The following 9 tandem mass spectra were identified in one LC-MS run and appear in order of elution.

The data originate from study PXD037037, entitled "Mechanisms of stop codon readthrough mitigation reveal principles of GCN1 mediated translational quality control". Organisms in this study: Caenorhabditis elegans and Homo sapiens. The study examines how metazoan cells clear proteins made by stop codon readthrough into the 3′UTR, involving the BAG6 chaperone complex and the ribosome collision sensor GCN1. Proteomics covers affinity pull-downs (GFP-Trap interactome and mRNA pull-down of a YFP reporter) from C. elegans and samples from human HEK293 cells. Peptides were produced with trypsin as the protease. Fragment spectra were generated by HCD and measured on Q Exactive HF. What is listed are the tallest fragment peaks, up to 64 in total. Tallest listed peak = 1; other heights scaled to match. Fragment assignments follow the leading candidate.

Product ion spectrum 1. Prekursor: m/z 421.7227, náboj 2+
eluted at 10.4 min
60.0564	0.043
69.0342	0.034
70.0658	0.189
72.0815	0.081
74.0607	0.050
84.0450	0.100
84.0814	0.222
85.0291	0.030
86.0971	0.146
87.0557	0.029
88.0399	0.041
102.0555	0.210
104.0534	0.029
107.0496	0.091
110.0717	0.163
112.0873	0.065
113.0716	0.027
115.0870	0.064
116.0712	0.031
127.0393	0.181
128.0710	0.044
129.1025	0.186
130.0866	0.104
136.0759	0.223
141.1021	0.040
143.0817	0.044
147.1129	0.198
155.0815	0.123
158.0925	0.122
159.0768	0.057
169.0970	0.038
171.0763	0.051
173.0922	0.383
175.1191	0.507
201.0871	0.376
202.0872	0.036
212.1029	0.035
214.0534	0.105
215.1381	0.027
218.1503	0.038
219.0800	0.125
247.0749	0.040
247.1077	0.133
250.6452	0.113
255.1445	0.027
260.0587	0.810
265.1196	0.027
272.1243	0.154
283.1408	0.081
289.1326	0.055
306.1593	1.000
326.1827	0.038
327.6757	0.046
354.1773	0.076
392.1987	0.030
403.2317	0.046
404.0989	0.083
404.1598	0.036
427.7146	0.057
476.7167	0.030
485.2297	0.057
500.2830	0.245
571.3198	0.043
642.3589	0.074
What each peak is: y1 +K at 147.1129, y2 +A at 218.1503, y5 +GGA at 403.2317, y6 +P at 500.2830, y6 2+ at 250.6452, y7 +A at 571.3198, y8 +A at 642.3589, b2 +AE at 201.0871, b3 +A at 272.1243, y1-H2O at 129.1025, y1-NH3 at 130.0866, a2 at 173.0922, int PGG at 212.1029, int APGG at 283.1408, int PGGAA at 354.1773, P immonium at 70.0658, E-H2O immonium at 84.0450, K-NH3 immonium at 84.0814, E immonium at 102.0555
Leading candidate: AEAAPGGAAK
Match confidence: 0.99
Mods: none; Precursor mass error: +1.7 ppm; Stretches of unproven order: A1-E2, G6-A8

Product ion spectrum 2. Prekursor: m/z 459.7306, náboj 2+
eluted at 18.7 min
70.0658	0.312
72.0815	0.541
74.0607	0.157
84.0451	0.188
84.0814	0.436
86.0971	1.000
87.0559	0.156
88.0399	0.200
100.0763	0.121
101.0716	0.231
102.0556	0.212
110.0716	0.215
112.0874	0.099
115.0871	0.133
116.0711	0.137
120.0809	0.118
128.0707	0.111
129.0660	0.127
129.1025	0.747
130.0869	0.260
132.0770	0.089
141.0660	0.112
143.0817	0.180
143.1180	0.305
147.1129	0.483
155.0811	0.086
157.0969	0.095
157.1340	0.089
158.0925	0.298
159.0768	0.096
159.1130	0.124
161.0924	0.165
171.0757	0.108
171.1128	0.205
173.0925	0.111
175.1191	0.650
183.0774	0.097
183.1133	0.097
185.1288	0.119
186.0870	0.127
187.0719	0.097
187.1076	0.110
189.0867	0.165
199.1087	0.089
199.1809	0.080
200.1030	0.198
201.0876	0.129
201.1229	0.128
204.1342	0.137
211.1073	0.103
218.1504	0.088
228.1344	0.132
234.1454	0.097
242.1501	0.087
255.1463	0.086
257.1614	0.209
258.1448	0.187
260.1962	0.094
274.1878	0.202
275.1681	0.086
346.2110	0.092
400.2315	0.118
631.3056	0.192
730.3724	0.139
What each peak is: y1 +R at 175.1191, y5 at 631.3056, y6 +V at 730.3724, b2 +TS at 189.0867, y1-NH3 at 158.0925, y2-NH3 at 255.1463, b2-H2O at 171.0757, a1 at 74.0607, a2 at 161.0924, P immonium at 70.0658, V immonium at 72.0815, E-H2O immonium at 84.0451, E immonium at 102.0556, R-NH3 immonium at 112.0874
Leading candidate: TSVEETPR
Match confidence: 0.90
Mods: none; Precursor mass error: +1.3 ppm; Stretches of unproven order: T1-S2, E4-P7

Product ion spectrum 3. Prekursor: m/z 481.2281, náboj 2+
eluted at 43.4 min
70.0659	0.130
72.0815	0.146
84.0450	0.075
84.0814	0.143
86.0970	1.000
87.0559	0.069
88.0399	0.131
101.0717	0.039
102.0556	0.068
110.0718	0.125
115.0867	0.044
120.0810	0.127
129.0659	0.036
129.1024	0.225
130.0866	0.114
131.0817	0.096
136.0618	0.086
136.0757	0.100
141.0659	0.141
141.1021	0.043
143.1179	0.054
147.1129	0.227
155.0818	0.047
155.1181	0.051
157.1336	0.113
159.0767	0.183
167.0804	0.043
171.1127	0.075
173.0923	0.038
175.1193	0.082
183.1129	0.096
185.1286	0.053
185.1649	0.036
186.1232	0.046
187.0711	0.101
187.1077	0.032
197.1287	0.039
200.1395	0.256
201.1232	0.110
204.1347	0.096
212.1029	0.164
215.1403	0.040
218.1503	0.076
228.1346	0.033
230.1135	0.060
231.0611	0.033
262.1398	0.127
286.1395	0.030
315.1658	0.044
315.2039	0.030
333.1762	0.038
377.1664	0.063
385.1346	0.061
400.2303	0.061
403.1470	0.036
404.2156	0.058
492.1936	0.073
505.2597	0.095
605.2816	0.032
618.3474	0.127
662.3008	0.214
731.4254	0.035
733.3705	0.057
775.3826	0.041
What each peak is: y1 +K at 147.1129, y2 +D at 262.1398, y3 +D at 377.1664, y4 +D at 492.1936, y5 +L at 605.2816, y6 +G at 662.3008, y7 +I at 775.3826, b2 +AD at 187.0711, y1-H2O at 129.1024, y1-NH3 at 130.0866, a2 at 159.0767, int DIG at 286.1395, K-NH3 immonium at 84.0814, L/I immonium at 86.0970, D immonium at 88.0399
Leading candidate: ADIGLDDDK
Match confidence: 0.99
Mods: none; Precursor mass error: +1.7 ppm; Stretches of unproven order: A1-D2

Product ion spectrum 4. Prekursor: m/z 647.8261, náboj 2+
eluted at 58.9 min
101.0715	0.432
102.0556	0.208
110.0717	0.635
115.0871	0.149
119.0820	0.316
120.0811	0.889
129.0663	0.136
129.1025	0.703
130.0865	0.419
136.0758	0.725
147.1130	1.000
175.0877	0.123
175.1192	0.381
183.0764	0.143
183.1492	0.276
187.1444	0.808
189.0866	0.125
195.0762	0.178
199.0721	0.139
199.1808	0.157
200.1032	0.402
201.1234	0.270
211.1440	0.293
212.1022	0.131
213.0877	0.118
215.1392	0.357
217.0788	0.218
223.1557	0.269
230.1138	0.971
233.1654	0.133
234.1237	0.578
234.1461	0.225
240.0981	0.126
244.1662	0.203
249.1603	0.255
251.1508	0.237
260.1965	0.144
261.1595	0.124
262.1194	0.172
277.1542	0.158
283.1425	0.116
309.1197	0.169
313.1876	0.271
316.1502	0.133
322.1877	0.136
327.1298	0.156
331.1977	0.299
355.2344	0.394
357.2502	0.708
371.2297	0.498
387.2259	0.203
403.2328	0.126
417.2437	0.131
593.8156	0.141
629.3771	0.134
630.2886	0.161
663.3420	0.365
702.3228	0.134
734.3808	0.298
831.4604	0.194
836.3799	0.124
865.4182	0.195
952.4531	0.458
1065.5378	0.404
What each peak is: y1 +R at 175.1192, y7 at 663.3420, y8 +A at 734.3808, y9 +M at 865.4182, y10 +S at 952.4531, y11 +L at 1065.5378, b2 +TQ at 230.1138, b2-H2O at 212.1022, b2-NH3 at 213.0877, Q immonium at 101.0715
Leading candidate: TQLSMAGGVTSSR
Match confidence: 0.99
Mods: none; Precursor mass error: +2.3 ppm; Stretches of unproven order: T1-Q2, G7-S12

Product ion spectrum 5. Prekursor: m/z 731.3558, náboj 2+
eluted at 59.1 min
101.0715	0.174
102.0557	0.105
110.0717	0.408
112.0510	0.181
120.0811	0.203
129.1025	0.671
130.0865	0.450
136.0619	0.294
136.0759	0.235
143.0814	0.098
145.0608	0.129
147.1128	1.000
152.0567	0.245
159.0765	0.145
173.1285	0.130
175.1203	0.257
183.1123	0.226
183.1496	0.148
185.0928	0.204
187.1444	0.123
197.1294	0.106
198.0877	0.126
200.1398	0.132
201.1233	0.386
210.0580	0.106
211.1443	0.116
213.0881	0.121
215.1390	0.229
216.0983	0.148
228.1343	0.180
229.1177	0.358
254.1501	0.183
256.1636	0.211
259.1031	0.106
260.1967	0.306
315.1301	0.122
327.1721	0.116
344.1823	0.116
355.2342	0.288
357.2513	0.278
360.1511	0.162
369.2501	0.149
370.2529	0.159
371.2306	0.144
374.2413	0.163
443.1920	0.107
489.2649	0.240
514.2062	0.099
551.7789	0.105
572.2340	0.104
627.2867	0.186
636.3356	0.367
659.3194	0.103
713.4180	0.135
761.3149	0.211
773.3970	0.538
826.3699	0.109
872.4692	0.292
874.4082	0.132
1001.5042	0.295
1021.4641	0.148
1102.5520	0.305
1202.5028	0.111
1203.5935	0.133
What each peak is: y1 +K at 147.1128, y2 +L at 260.1967, y3 +N at 374.2413, y4 +D at 489.2649, y5 +F at 636.3356, y6 +H at 773.3970, y7 +V at 872.4692, y8 +E at 1001.5042, y9 +T at 1102.5520, y9 2+ at 551.7789, y10 +T at 1203.5935, y11 2+ +N at 659.3194, b2 +GS at 145.0608, b3 +N at 259.1031, b4 +T at 360.1511, b8 at 826.3699, b11 +FDN at 1202.5028, y1-H2O at 129.1025, y1-NH3 at 130.0865, b5-H2O at 443.1920, b6-H2O at 572.2340, int NT-H2O at 198.0877, int NL-CO at 200.1398, int EV-CO at 201.1233, int NT at 216.0983, int NL at 228.1343, int EV at 229.1177, int HFDN at 514.2062, E immonium at 102.0557, H immonium at 110.0717, F immonium at 120.0811
Leading candidate: GSNTTEVHFDNLK
Match confidence: 0.99
Mods: none; Precursor mass error: +5.1 ppm; Stretches of unproven order: G1-S2

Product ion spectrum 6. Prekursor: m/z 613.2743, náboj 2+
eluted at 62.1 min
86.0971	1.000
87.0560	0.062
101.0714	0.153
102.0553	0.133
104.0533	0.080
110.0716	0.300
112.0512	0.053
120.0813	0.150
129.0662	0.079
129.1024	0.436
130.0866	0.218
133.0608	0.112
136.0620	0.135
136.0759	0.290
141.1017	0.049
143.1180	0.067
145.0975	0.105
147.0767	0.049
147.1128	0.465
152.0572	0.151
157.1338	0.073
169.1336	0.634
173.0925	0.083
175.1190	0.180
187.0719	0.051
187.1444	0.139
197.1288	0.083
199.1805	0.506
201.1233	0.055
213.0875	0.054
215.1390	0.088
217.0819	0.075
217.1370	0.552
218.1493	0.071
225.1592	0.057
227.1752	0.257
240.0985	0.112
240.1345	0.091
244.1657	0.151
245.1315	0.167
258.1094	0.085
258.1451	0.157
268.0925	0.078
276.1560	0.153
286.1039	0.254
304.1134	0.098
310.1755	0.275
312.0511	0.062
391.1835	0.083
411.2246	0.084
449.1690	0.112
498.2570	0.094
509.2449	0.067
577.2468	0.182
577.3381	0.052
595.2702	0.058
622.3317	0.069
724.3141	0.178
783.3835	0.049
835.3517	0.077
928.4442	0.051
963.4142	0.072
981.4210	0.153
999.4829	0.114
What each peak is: y1 +K at 147.1128, y2 +E at 276.1560, y3 +D at 391.1835, y5 +GE at 577.2468, y6 +F at 724.3141, y8 +EQ at 981.4210, b2 +LM at 245.1315, y1-H2O at 129.1024, y1-NH3 at 130.0866, y2-H2O at 258.1451, y8-H2O at 963.4142, a2 at 217.1370, int FGED at 449.1690, L/I immonium at 86.0971, Q immonium at 101.0714, E immonium at 102.0553, M immonium at 104.0533, F immonium at 120.0813
Leading candidate: LMEQFGEDEK
Match confidence: 0.99
Mods: none; Precursor mass error: +0.6 ppm; Stretches of unproven order: L1-M2, E3-Q4, G6-E7

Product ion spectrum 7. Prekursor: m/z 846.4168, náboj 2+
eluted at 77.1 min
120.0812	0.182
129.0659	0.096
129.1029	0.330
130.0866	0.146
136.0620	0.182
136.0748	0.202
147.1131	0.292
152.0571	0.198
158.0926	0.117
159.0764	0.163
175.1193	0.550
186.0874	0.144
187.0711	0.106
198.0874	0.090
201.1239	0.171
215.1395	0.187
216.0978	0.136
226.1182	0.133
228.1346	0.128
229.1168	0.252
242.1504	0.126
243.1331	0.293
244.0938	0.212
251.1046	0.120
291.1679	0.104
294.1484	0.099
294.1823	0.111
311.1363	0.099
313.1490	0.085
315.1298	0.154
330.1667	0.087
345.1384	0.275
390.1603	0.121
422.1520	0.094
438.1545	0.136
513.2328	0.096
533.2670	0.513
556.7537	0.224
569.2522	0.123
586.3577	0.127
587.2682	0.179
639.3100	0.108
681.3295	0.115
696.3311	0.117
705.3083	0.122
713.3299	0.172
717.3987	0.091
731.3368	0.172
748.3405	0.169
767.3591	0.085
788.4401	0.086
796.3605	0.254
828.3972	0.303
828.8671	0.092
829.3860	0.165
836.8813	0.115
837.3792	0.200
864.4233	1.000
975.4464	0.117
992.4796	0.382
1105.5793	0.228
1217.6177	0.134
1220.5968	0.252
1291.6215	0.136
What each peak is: y1 +R at 175.1193, y5 at 533.2670, y6 +Y at 696.3311, y7 +A at 767.3591, y8 +P at 864.4233, y9 +Q at 992.4796, y10 +I at 1105.5793, y11 +D at 1220.5968, y12 +A at 1291.6215, b2 +LE at 243.1331, b3 +S at 330.1667, b6 +AAD at 587.2682, b8 +IQ at 828.3972, y1-NH3 at 158.0926, y9-NH3 at 975.4464, b6-H2O at 569.2522, a2 at 215.1395, int SA at 159.0764, int AD at 187.0711, int DI-CO at 201.1239, int QP at 226.1182, int DI at 229.1168, int IQ at 242.1504, int SAAD at 345.1384, Y immonium at 136.0748
Leading candidate: LESAADIQPAYPSSSR
Match confidence: 0.99
Mods: none; Precursor mass error: +1.7 ppm; Stretches of unproven order: L1-E2, P12-S15

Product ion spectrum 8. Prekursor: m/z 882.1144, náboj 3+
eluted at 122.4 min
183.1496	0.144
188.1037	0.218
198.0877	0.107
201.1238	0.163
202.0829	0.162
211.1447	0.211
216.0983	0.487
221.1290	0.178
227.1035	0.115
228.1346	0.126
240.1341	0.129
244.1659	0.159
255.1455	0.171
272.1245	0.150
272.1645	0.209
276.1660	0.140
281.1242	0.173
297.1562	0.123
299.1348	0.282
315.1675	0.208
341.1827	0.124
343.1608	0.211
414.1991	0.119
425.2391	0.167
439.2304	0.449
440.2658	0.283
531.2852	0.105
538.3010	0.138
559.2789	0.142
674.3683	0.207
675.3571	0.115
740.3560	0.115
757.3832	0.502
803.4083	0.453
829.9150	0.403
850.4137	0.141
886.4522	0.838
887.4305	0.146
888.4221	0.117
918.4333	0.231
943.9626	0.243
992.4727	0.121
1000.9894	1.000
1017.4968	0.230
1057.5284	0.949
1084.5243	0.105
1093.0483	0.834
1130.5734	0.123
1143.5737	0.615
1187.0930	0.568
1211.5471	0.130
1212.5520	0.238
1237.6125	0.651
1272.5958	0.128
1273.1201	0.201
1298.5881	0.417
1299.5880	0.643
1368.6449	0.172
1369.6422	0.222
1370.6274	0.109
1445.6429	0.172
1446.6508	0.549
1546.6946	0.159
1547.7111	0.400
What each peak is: y4 at 440.2658, y6 +SF at 674.3683, y7 +E at 803.4083, y8 +D at 918.4333, y9 +V at 1017.4968, y10 +I at 1130.5734, y15 2+ at 829.9150, y16 2+ +I at 886.4522, y17 2+ +D at 943.9626, y18 2+ +N at 1000.9894, y19 2+ +I at 1057.5284, y20 2+ +A at 1093.0483, y21 2+ +T at 1143.5737, y23 2+ +TS at 1237.6125, y24 2+ +A at 1273.1201, b3 +VAT at 272.1645, b6 +STA at 531.2852, b23 2+ at 1187.0930, y2-NH3 at 255.1455, y18-NH3 2+ at 992.4727, y20-NH3 2+ at 1084.5243, b4-H2O at 341.1827, a3 at 244.1659, int IN at 228.1346, int IND at 343.1608, int AIND at 414.1991
Leading candidate: VATSTAINDIGGREEIVDESFPAPR
Match confidence: 0.99
Mods: none; Precursor mass error: +2.8 ppm; Stretches of unproven order: G11-E15, S20-F21, P22-A23, P24-R25

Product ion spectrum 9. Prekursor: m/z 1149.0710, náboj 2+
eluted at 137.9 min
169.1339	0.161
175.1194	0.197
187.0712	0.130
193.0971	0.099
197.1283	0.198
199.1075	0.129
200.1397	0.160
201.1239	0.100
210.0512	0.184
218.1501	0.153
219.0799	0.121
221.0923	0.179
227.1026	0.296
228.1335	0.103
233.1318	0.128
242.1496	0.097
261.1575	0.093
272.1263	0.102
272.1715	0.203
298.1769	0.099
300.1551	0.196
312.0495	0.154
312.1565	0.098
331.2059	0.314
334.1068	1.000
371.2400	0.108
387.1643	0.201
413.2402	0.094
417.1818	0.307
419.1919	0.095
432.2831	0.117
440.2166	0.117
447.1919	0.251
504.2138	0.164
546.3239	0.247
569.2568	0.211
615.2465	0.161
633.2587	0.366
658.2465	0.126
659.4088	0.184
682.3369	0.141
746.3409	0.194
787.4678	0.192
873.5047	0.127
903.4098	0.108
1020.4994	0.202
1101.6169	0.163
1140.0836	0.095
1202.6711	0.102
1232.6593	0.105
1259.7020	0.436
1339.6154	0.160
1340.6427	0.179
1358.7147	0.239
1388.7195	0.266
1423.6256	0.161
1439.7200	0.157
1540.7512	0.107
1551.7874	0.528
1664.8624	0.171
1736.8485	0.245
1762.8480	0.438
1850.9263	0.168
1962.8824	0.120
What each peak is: y2 +AK at 218.1501, y4 +TI at 432.2831, y5 +N at 546.3239, y6 +L at 659.4088, y7 +Q at 787.4678, y10 +SNI at 1101.6169, y11 +T at 1202.6711, y12 +G at 1259.7020, y13 +E at 1388.7195, y14 +Y at 1551.7874, y15 +I at 1664.8624, y17 +GE at 1850.9263, b2 +DA at 187.0712, b3 +M(ox) at 334.1068, b4 +I at 447.1919, b5 +G at 504.2138, b6 +E at 633.2587, b7 +I at 746.3409, y2-H2O at 200.1397, y2-NH3 at 201.1239, b5-CH4SO at 440.2166, b6-CH4SO at 569.2568, b6-H2O at 615.2465, b7-CH4SO at 682.3369, precursor-H2O 2+ at 1140.0836, int AM(ox) at 219.0799, int NI at 228.1335, int IQ at 242.1496, int IGE at 300.1551, int IGEI at 413.2402
Leading candidate: DAM(ox)IGEIYEGTSNIQLNTIAK
Match confidence: 0.99
Mods: oxidation on M3; Precursor mass error: +0.8 ppm; Stretches of unproven order: D1-A2, S12-I14, T18-I19, A20-K21